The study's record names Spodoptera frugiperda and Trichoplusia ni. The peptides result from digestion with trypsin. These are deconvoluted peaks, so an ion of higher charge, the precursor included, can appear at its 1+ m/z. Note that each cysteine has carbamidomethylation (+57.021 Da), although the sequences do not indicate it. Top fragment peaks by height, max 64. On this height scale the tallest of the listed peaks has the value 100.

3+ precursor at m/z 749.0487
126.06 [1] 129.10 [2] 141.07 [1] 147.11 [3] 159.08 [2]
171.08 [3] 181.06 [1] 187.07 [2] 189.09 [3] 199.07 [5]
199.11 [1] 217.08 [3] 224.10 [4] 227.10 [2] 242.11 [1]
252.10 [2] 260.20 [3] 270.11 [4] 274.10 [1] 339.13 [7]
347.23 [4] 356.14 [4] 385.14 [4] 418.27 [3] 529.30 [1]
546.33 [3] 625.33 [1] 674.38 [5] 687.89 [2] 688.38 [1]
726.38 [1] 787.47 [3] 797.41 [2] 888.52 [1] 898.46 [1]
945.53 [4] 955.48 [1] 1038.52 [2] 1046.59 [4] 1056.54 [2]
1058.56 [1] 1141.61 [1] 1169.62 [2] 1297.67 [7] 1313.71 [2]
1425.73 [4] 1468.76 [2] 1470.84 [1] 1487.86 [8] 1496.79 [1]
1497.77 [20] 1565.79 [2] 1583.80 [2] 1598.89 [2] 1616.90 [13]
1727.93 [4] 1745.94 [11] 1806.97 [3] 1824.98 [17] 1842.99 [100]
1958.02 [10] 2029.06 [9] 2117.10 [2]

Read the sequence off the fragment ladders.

Charge 3+ and m/z 749.0487 put the neutral mass of the precursor at 2244.124 Da.

y ladder, read from the C-terminal end, beginning with water plus a proton (19.018):
y1 147.11: +128.09 = K
y2 260.20: +113.09 = L/I
y3 347.23: +87.03 = S
y4 418.27: +71.04 = A
y5 546.33: +128.06 = Q
y6 674.38: +128.05 = Q
y7 787.47: +113.09 = L/I
y8 888.52: +101.05 = T
y9 945.53: +57.01 = G
y10 1046.59: +101.06 = T
y? 1487.86: +441.27 = a gap that this step does not resolve
y? 1616.90: +129.04 = E
y? 1745.94: +129.04 = E
y? 1842.99: +97.05 = P
y? 1958.02: +115.03 = D
y? 2029.06: +71.04 = A
What remains between the final y ion and the whole peptide (MH+)? 216.07 = tentatively D + T, or E + S, order unknown

The steps fix {216.07}ADPEE{441.27}TGTLQQASLK, where a mass stands for residues that they leave open. I and L are not distinguished.

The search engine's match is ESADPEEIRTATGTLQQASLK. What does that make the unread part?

ES accounts for the 216.07 gap (calc. 216.075).
IRTA accounts for the 441.27 gap (calc. 441.270).
The whole peptide comes to 2244.123 Da, against 2244.124 measured.

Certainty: 0.99
Matched peaks: 129.10: y1-H2O; 141.07: internal-SA-H2O; 147.11: y1; 159.08: internal-SA; 187.07: internal-AD; 189.09: a2; 199.07: b2-H2O; 217.08: b2; 227.10: internal-PE; 260.20: y2; 270.11: b3-H2O; 274.10: internal-SAD; 347.23: y3; 356.14: internal-PEE; 385.14: b4-H2O; 418.27: y4; 529.30: y5-NH3; 546.33: y5; 625.33: internal-PEEIR; 674.38: y6; 687.89: y13++; 726.38: internal-PEEIRT; 787.47: y7; 888.52: y8; 945.53: y9; 1046.59: y10; 1470.84: y14-NH3; 1487.86: y14; 1598.89: y15-H2O; 1616.90: y15; 1727.93: y16-H2O; 1745.94: y16; 1824.98: y17-H2O; 1842.99: y17; 1958.02: y18; 2029.06: y19